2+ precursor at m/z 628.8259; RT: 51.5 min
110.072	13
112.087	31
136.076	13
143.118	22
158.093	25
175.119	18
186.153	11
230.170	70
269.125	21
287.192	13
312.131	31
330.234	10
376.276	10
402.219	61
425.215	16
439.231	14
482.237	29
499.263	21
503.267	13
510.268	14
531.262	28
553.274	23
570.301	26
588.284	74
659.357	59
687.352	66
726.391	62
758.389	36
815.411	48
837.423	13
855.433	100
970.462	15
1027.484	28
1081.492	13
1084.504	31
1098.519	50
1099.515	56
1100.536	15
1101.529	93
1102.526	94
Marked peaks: 112.087 (Imm-R-NH3), 158.093 (y1-NH3), 175.119 (y1), 230.170 (whole tag), 287.192 (b1), 312.131 (y3-NH3), 402.219 (b2), 425.215 (y4-NH3), 482.237 (y5-NH3), 499.263 (y5), 503.267 (a3), 531.262 (b3), 553.274 (y6-NH3), 570.301 (y6), 588.284 (b4), 659.357 (a5), 687.352 (b5), 726.391 (y8), 758.389 (b6), 815.411 (b7), 837.423 (y9-H2O), 855.433 (y9), 970.462 (y10)
Call: [+229.1629]-GDEGVAGLD[-18.0106]GR
Est. probability: 0.85
Other candidates: something unlisted (0.15)
Formula: C49[13C]4H86N15[15N]O19; Mass error: +1.0 ppm; Explained intensity: 63%; Protein: Viking, isoform A (vkg, Q9VMV5); Species: Drosophila melanogaster; Measured neutral mass: 1255.637 Da; Order not fixed by the main ion series: L8-G10

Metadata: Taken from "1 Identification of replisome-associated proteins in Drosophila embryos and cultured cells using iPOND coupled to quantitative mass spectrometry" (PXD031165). Species sampled: Drosophila melanogaster. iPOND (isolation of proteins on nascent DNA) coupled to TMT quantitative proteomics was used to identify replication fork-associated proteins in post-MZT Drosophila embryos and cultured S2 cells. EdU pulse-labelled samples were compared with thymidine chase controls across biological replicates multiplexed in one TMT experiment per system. The sample: extract: iPOND streptavidin pull-down of EdU-labelled nascent chromatin; multiplexed conditions: EdU pulse and thymidine chase replicates. The digestion used trypsin. Fragmentation mode: HCD.